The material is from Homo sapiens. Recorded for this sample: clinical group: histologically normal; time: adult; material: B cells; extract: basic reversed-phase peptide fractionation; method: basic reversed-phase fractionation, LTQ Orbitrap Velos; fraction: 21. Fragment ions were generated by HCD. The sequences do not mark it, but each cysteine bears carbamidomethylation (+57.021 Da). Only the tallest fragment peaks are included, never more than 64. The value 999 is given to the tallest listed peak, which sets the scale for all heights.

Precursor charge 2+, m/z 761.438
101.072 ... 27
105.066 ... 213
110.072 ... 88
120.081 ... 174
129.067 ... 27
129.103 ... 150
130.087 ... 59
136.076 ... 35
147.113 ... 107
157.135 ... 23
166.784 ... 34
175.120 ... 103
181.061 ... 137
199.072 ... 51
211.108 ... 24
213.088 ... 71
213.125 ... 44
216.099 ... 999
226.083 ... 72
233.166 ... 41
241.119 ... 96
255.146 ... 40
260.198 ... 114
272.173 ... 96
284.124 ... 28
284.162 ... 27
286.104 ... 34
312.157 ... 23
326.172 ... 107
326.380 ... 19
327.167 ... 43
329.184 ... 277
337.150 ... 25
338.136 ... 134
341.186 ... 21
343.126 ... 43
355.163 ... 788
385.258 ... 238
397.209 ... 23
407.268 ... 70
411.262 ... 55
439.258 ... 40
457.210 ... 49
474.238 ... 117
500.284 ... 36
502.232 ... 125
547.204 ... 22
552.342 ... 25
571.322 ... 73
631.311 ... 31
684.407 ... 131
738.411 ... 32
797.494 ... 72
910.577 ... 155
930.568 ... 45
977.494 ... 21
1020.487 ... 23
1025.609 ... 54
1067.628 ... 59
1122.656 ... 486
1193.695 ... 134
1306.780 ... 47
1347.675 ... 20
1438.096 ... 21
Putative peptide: SQIAPDLILADLPR
Probability correct: 99%
Modifications: none; Share of listed intensity explained: 51%; From protein: Leucine-rich repeat serine/threonine-protein kinase 2 (LRRK2, Q5S007); Residues: 1853-1866; Measured neutral mass: 1520.861 Da; Order not fixed by the main ion series: S1-Q2
Ion assignments: 175.120 (y1), 272.173 (y2), 385.258 (y3), 500.284 (y4), 571.322 (y5), 684.407 (y6), 797.494 (y7), 910.577 (y8), 1025.609 (y9), 1122.656 (y10), 1193.695 (y11), 1306.780 (y12), 216.099 (b2), 329.184 (b3), 255.146 (y2-NH3), 199.072 (b2-NH3), 312.157 (b3-NH3), 213.088 (int PD), 284.124 (int APD), 326.172 (int PDL), 397.209 (int IAPD), 439.258 (int PDLI), 552.342 (int PDLIL), 101.072 (imm(Q))